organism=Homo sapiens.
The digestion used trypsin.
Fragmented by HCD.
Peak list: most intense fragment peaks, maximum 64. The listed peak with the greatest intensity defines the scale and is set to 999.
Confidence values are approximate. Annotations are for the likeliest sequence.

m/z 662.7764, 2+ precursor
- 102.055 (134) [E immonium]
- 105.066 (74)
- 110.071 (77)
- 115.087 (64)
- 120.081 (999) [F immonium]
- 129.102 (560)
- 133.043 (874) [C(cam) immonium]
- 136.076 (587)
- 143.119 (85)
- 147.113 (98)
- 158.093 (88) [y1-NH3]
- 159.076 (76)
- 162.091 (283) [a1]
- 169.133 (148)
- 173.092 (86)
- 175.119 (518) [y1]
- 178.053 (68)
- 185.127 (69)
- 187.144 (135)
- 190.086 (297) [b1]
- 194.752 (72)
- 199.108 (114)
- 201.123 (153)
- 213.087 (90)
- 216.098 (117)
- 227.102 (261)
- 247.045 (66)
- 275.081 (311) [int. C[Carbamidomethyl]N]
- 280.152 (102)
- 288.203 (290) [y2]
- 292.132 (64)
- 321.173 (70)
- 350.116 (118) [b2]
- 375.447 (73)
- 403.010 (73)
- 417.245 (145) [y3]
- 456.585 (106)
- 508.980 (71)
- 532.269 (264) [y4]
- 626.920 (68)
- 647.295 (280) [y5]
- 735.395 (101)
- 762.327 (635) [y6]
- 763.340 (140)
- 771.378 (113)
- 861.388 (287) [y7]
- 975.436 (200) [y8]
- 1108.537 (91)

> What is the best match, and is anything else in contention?
1. [Acetyl]-FC[Carbamidomethyl]NVDDDELR	secure